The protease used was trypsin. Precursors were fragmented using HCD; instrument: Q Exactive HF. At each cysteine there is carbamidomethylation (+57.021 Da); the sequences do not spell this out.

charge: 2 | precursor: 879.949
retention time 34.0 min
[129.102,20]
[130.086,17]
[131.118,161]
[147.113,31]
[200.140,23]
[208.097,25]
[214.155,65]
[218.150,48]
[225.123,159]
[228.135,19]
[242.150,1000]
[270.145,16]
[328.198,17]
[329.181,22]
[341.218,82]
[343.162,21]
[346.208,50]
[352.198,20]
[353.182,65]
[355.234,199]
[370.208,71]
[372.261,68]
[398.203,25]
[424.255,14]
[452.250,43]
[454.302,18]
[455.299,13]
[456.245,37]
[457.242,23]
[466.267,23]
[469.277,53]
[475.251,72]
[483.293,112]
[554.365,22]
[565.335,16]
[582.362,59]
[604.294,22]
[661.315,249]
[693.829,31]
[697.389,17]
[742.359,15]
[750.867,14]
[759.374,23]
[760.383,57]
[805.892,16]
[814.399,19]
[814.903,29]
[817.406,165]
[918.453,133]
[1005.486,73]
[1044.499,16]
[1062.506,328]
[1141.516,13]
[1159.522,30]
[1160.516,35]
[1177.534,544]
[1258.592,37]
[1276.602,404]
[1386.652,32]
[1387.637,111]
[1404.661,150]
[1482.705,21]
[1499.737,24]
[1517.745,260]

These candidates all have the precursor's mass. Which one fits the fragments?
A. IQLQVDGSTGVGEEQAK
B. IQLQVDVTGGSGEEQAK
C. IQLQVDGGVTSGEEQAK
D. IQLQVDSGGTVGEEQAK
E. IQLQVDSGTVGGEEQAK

Option A: IQLQVDGSTGVGEEQAK. Number of matched b and y ions: 21 for A, 17 for B, 18 for C, 19 for D and 19 for E.

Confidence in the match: very high, 99%
Fragment assignments:
* 129.102 = y1-H2O
* 130.086 = y1-NH3
* 147.113 = y1
* 200.140 = y2-H2O
* 214.155 = a2
* 218.150 = y2
* 225.123 = b2-NH3
* 228.135 = internal QV
* 242.150 = b2
* 328.198 = y3-H2O
* 329.181 = y3-NH3
* 341.218 = internal LQV
* 343.162 = internal QVD
* 346.208 = y3
* 355.234 = b3
* 370.208 = internal QLQ
* 455.299 = a4
* 456.245 = internal LQVD
* 457.242 = y4-H2O
* 466.267 = b4-NH3
* 469.277 = internal QLQV
* 475.251 = y4
* 483.293 = b4
* 554.365 = a5
* 565.335 = b5-NH3
* 582.362 = b5
* 604.294 = y5
* 661.315 = y6
* 693.829 = y14-H2O^2
* 697.389 = b6
* 750.867 = y15-NH3^2
* 759.374 = y15^2
* 760.383 = y7
* 814.399 = y16-H2O^2
* 814.903 = y16-H2O^2+i
* 817.406 = y8
* 918.453 = y9
* 1005.486 = y10
* 1044.499 = y11-H2O
* 1062.506 = y11
* 1159.522 = y12-H2O
* 1160.516 = y12-NH3
* 1177.534 = y12
* 1258.592 = y13-H2O
* 1276.602 = y13
* 1386.652 = y14-H2O
* 1387.637 = y14-NH3
* 1404.661 = y14
* 1499.737 = y15-H2O
* 1517.745 = y15